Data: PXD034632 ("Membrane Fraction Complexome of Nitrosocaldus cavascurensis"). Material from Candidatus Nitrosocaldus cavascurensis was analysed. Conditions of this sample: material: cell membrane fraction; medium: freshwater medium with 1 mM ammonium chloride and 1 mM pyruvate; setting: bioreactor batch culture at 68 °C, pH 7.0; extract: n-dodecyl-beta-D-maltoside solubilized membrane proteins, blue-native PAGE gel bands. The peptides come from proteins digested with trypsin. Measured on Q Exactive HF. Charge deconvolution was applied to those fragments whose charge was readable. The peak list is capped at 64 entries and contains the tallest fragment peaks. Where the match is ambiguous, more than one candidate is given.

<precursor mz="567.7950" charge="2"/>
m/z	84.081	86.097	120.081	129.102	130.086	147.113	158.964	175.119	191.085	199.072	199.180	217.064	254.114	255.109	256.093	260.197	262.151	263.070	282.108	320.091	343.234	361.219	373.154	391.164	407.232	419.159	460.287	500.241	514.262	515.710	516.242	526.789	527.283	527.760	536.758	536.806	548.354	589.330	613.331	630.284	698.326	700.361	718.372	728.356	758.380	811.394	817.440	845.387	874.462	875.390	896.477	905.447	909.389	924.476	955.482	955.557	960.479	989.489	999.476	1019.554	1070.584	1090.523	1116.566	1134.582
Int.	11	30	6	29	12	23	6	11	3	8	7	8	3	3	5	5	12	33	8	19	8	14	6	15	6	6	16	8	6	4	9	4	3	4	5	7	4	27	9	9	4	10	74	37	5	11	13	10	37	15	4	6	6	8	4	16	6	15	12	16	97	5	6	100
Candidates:
1. DREIVDM[Oxidation]LK	50%
2. DDLRLDM[Oxidation]LK	45%
Measured neutral mass: 1133.575 Da
Identified fragments for the leading candidate:
- imm. K-NH3, 84.081
- imm. L/I, 86.097
- y1-H2O, 129.102
- y1-NH3, 130.086
- y1, 147.113
- b2-NH3, 255.109
- y2, 260.197
- y3-CH4SO, 343.234
- y3, 407.232
- b4, 514.262
- b5, 613.331
- a6, 700.361
- b6, 728.356
- b7-CH4SO, 811.394
- b7, 875.390
- b8-CH4SO, 924.476
- y8-CH4SO, 955.557
- y8, 1019.554
- parent, 1134.582